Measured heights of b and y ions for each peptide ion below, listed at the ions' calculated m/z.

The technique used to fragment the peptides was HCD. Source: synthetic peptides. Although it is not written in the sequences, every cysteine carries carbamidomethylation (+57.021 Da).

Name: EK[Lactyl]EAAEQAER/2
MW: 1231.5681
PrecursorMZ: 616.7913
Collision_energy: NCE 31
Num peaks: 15
175.119 999 y1
301.145 11 b5++
304.162 180 y2
330.166 127 b2
375.199 147 y3
429.696 7 b7++
459.209 29 b3
503.257 84 y4
552.270 14 y9++
632.300 169 y5
703.337 340 y6
730.325 4 b6
774.374 387 y7
903.417 531 y8
1103.533 21 y9

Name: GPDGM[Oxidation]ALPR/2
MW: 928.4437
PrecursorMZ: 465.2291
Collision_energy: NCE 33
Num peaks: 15
155.081 524 b2
175.119 289 y1
270.108 467 b3
272.172 999 y2
302.168 14 y5++
327.130 103 b4
385.256 297 y3
436.718 413 y8++
456.293 895 y4
474.165 30 b5
545.202 28 b6
603.328 165 y5
658.286 23 b7
660.350 635 y6
775.377 953 y7

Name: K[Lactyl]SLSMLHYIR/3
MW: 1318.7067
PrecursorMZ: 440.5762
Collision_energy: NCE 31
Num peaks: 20
175.119 773 y1
201.123 429 b3++
288.155 624 b2
294.666 514 y4++
351.208 273 y5++
401.239 73 b3
416.729 298 y6++
435.231 191 b7++
451.266 999 y3
460.245 676 y7++
488.271 78 b4
516.787 461 y8++
560.303 492 y9++
573.305 26 b9++
588.325 975 y4
619.312 7 b5
701.409 425 y5
732.396 7 b6
832.450 279 y6
919.482 681 y7

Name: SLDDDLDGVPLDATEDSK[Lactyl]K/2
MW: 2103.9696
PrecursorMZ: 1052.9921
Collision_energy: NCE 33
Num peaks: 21
147.113 44 y1
201.123 64 b2
316.150 44 b3
347.229 43 y2
431.177 77 b4
434.261 61 y3
546.204 73 b5
549.288 116 y4
678.330 31 y5
779.378 90 y6
831.337 35 b8
837.907 42 y15++
850.415 125 y7
930.405 42 b9
965.442 90 y8
1175.579 999 y10
1274.647 33 y11
1331.669 91 y12
1446.696 63 y13
1559.780 32 y14
1674.807 100 y15

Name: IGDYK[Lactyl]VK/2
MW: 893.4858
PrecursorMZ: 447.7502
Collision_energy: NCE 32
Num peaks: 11
147.113 107 y1
171.113 107 b2
246.181 48 y2
286.140 49 b3
446.297 91 y3
449.203 1 b4
609.361 163 y4
649.319 31 b5
724.388 164 y5
748.388 21 b6
781.409 999 y6

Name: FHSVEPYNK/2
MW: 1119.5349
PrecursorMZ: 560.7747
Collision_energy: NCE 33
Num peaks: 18
147.113 108 y1
261.156 268 y2
285.135 999 b2
300.642 9 b5++
349.169 23 b6++
372.167 147 b3
424.219 49 y3
471.235 31 b4
487.241 308 y8++
521.272 663 y4
600.278 198 b5
650.314 80 y5
697.330 22 b6
749.383 91 y6
836.415 607 y7
860.394 38 b7
973.474 17 y8
974.437 17 b8

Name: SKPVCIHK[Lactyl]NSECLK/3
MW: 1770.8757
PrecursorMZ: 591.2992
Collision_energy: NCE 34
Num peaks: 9
147.113 402 y1
157.097 29 b3++
216.134 999 b2
260.197 305 y2
313.187 34 b3
318.655 117 y5++
730.355 55 y11++
778.882 48 y12++
813.392 23 b13++

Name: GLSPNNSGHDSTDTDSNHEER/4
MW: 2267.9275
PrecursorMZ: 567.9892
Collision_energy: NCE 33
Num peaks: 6
171.113 998 b2
175.119 500 y1
258.145 517 b3
570.263 635 y4
645.763 999 y11++
671.271 949 y18+++

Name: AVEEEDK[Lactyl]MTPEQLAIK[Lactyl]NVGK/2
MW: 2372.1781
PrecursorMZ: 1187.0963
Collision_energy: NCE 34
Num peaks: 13
147.113 147 y1
171.113 293 b2
204.134 295 y2
300.155 165 b3
303.203 181 y3
417.246 412 y4
429.198 144 b4
617.362 999 y5
730.446 281 y6
801.483 384 y7
1268.721 969 y11
1369.769 390 y12
1500.809 174 y13